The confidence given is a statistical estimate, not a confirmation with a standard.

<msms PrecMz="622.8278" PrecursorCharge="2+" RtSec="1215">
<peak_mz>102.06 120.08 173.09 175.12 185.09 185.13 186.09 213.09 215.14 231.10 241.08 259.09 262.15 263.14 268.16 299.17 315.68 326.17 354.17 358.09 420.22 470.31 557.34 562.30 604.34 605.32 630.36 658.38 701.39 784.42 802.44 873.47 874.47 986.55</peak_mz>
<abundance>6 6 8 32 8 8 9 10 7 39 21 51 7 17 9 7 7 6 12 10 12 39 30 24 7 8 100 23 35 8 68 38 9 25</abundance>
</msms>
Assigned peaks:
m/z 175.12: y1 +R
m/z 420.22: y4 +SSA
m/z 630.36: y6 +PL
m/z 315.68: y6(2+)
m/z 701.39: y7 +A
m/z 802.44: y8 +T
m/z 873.47: y9 +A
m/z 259.09: b2 +EE
m/z 241.08: b2-H2O
m/z 354.17: b3-H2O
m/z 102.06: a1
m/z 231.10: a2
m/z 173.09: internal AT
m/z 185.13: internal LA
Shortlist:
  EELATAPLSSAR (prob. 0.99)
PTMs: none
Elemental formula: C52H89N15O20
Calculated mass: 1243.6408 Da
Error: +0.2 ppm
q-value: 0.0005
Protein: Dipeptidyl-peptidase 5 (AFUA_2G09030, P0C959)
Residues: 157-168
Measured neutral mass: 1243.641 Da
Order taken from the database: P7-L8, S9-A11

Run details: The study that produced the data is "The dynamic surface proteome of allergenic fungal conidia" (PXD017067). Protease: trypsin. Instrument = Q Exactive.